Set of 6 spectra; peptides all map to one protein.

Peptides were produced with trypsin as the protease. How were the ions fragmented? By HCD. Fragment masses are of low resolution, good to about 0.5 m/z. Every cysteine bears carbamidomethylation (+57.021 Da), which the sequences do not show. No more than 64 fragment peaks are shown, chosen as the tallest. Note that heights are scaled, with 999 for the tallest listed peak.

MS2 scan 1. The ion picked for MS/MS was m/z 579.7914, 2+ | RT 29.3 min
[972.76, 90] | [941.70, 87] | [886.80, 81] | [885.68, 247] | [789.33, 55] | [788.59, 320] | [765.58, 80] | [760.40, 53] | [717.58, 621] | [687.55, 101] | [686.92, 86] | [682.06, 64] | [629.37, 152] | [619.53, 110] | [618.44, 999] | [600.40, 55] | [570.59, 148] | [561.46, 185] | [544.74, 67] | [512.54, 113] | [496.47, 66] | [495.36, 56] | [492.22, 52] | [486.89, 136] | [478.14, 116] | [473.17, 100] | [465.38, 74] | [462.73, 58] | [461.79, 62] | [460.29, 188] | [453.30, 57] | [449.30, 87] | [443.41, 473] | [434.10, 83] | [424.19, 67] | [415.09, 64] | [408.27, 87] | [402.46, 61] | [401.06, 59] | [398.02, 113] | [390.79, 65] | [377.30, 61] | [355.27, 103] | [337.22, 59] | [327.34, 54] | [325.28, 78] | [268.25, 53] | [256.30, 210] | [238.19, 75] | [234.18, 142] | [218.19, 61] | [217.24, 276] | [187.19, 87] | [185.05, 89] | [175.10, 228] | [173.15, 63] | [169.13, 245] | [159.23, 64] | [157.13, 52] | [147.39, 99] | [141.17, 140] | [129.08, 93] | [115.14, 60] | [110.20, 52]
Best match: ADSPAVGTGVER (confident)
Peak annotations: [(159.23, "a2"), (169.13, "b2-H2O"), (187.19, "b2"), (256.30, "b3-H2O"), (443.41, "y9(2+) or y4-NH3"), (460.29, "y4"), (486.89, "y10(2+)"), (561.46, "y5"), (600.40, "y6-H2O"), (618.44, "y6"), (619.53, "y6 13C"), (717.58, "y7"), (788.59, "y8"), (885.68, "y9"), (886.80, "y9 13C"), (972.76, "y10")]

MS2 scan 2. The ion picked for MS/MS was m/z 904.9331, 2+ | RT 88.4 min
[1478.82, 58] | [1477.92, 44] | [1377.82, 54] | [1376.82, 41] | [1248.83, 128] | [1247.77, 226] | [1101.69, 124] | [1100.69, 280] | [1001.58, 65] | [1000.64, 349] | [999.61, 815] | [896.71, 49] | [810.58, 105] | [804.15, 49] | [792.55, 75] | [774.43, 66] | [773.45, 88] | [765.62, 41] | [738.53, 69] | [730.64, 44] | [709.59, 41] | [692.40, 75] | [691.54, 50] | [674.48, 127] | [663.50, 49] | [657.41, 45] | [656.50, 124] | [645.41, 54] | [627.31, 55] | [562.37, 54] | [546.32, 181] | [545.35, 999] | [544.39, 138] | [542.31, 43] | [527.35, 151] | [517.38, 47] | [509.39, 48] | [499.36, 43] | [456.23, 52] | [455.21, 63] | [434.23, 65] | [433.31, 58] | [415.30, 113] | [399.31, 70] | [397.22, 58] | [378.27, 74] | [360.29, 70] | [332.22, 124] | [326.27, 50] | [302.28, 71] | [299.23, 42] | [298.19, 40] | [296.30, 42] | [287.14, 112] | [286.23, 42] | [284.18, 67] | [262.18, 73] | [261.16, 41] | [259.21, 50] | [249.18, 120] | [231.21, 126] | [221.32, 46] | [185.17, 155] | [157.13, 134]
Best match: ALFTEFTPEVEPGEDK (confident)
Peak annotations: [(157.13, "a2"), (185.17, "b2"), (262.18, "y2"), (332.22, "b3"), (415.30, "b4-H2O"), (433.31, "b4"), (527.35, "y5-H2O"), (544.39, "b5-H2O"), (545.35, "y5"), (546.32, "y5 13C"), (562.37, "b5"), (656.50, "y6-H2O"), (674.48, "y6"), (691.54, "b6-H2O"), (709.59, "b6"), (773.45, "y7"), (792.55, "b7-H2O"), (810.58, "b7"), (999.61, "y9"), (1000.64, "y9 13C"), (1100.69, "y10"), (1101.69, "y10 13C"), (1247.77, "y11"), (1248.83, "y11 13C"), (1376.82, "y12"), (1477.92, "y13")]

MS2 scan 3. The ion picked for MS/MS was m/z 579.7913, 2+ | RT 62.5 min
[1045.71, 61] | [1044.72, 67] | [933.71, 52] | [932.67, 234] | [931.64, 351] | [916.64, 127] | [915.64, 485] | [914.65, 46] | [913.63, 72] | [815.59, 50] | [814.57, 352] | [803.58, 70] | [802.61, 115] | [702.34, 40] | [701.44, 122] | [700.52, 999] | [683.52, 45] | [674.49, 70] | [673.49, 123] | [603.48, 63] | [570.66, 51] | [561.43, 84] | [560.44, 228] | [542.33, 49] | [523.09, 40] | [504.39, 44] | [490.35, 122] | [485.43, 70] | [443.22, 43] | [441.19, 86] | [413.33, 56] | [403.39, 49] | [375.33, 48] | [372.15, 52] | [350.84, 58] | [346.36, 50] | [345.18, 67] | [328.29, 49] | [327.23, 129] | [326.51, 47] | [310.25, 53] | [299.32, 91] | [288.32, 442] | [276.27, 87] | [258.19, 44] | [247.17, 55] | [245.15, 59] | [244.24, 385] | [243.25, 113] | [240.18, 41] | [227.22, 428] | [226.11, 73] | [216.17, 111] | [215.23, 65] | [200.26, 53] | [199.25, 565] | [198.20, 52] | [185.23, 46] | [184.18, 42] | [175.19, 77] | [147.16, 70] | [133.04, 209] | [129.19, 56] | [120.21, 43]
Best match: DQTNPLSDLR (confident)
Peak annotations: [(175.19, "y1"), (216.17, "a2"), (226.11, "b2-H2O"), (227.22, "b2-NH3"), (244.24, "b2"), (288.32, "y2"), (327.23, "b3-H2O"), (345.18, "b3"), (350.84, "y6(2+)"), (403.39, "y3"), (441.19, "b4-H2O"), (490.35, "y4"), (603.48, "y5"), (683.52, "y6-NH3"), (700.52, "y6"), (701.44, "y6 13C"), (814.57, "y7"), (815.59, "y7 13C"), (915.64, "y8"), (916.64, "y8 13C")]

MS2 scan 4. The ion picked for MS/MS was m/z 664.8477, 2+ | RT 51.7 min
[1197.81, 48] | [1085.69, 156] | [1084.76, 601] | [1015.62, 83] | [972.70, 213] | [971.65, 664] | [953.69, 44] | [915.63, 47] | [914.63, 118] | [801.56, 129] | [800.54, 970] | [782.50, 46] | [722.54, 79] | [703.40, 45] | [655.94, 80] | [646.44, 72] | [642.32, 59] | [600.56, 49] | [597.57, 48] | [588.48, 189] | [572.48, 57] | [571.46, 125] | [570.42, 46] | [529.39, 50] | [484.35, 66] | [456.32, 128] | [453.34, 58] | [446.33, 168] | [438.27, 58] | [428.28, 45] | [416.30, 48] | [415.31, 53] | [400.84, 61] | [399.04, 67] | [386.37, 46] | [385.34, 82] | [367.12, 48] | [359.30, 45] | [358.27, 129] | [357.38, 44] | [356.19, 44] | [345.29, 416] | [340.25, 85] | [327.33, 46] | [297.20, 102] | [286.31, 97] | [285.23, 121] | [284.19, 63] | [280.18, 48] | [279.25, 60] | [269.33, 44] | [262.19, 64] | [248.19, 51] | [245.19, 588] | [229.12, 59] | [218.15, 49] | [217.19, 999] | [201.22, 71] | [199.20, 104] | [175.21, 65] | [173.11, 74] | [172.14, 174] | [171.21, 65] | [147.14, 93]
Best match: MLLGNPDAATPTK (confident)
Peak annotations: [(147.14, "y1"), (217.19, "a2"), (245.19, "b2"), (248.19, "y2"), (327.33, "y3-H2O"), (340.25, "b3-H2O"), (345.29, "y3"), (358.27, "b3"), (359.30, "b3 13C"), (400.84, "y8(2+)"), (415.31, "b4"), (428.28, "y4-H2O"), (446.33, "y4"), (529.39, "b5"), (570.42, "y6-H2O"), (571.46, "y6-NH3"), (572.48, "y6-NH3 13C"), (588.48, "y6"), (655.94, "parent-H2O(2+)"), (703.40, "y7"), (782.50, "y8-H2O"), (800.54, "y8"), (801.56, "y8 13C"), (914.63, "y9"), (915.63, "y9 13C"), (971.65, "y10"), (972.70, "y10 13C"), (1084.76, "y11"), (1085.69, "y11 13C"), (1197.81, "y12")]

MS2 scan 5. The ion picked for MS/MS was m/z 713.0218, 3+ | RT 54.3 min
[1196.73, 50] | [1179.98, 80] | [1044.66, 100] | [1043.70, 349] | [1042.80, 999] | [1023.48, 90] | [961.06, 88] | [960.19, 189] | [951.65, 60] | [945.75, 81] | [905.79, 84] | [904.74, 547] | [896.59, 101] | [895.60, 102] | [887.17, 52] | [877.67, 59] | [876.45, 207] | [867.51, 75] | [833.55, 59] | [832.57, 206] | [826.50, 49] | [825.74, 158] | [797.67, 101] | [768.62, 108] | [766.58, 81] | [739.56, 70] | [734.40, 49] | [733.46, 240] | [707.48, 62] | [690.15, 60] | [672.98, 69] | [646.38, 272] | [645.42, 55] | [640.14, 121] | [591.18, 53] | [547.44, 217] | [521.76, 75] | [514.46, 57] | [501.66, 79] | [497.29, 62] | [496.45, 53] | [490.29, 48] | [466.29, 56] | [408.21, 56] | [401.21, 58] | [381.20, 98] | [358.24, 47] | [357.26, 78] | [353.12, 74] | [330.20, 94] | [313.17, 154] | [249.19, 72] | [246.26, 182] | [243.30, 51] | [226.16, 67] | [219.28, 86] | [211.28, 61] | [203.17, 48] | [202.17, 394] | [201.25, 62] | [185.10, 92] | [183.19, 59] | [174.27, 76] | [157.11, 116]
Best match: SNQGTNLDQHPIVSVGDEVK (confident)
Peak annotations: [(185.10, "b2-NH3"), (202.17, "b2"), (246.26, "y2"), (313.17, "b3-NH3"), (330.20, "b3"), (357.26, "y3-H2O"), (490.29, "y4"), (547.44, "y5"), (646.38, "y6"), (733.46, "y7"), (734.40, "y7 13C"), (768.62, "y14(2+)"), (825.74, "y15(2+)"), (832.57, "y8"), (833.55, "y8 13C"), (895.60, "y17-H2O(2+)"), (904.74, "y17(2+)"), (945.75, "y9"), (1042.80, "y10"), (1043.70, "y10 13C")]

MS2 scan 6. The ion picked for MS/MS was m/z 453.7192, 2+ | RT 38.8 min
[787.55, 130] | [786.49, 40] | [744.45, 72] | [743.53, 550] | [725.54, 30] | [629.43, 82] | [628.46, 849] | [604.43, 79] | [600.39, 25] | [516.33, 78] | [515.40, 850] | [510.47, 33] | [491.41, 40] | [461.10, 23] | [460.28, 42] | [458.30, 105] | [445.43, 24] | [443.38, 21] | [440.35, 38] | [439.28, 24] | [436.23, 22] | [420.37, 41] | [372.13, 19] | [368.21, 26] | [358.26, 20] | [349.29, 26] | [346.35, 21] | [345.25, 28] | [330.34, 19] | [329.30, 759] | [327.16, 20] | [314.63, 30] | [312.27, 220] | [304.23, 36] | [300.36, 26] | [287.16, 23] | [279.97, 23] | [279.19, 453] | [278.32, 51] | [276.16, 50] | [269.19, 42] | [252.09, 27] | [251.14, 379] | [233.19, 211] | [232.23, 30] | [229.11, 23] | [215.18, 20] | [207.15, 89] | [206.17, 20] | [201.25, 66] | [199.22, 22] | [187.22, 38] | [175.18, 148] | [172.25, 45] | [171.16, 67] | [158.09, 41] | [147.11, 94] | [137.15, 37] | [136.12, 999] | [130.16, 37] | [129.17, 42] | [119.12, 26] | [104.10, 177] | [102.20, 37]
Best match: YDLGEPGR (confident)
Peak annotations: [(175.18, "y1"), (215.18, "y2-NH3"), (232.23, "y2"), (251.14, "a2"), (279.19, "b2"), (312.27, "y3-NH3"), (329.30, "y3"), (440.35, "y4-H2O"), (458.30, "y4"), (515.40, "y5"), (516.33, "y5 13C"), (628.46, "y6"), (629.43, "y6 13C"), (725.54, "y7-H2O"), (743.53, "y7"), (744.45, "y7 13C")]

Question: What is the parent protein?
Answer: DNA-directed RNA polymerase subunit beta (rpoB, Q9RVV9).

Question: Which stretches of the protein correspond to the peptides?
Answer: ALFTEFTPEVEPGEDK (225-240), YDLGEPGR (282-289), MLLGNPDAATPTK (388-400), DQTNPLSDLR (425-434), ADSPAVGTGVER (604-615), SNQGTNLDQHPIVSVGDEVK (670-689).

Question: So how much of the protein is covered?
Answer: Coverage by residue: 79 of 1159 (7%).